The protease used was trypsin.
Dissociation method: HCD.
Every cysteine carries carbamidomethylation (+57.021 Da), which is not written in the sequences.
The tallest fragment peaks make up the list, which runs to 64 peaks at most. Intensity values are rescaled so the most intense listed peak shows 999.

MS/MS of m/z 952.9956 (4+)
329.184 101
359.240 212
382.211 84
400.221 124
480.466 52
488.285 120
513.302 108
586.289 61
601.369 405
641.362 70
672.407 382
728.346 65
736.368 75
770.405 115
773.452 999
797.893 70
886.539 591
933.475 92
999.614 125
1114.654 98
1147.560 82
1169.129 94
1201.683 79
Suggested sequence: AISQIQEYVDYYGGSGVQHIALNTSDIITAIEALR, probability 90%
Modifications: none | Chemical formula: C169H266N44O56 | Theoretical neutral mass: 3807.9319 Da | Precursor error: +5.6 ppm | Intensity explained: 90% | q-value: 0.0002 | Neutral mass: 3807.953 Da
Annotation:
* 329.184 = internal ISQ
* 359.240 = y3
* 382.211 = b4-H2O
* 400.221 = b4
* 488.285 = y4
* 513.302 = b5
* 601.369 = y5
* 641.362 = b6
* 672.407 = y6
* 770.405 = b7
* 773.452 = y7
* 886.539 = y8
* 933.475 = b8
* 999.614 = y9
* 1114.654 = y10
* 1147.560 = b10
* 1201.683 = y11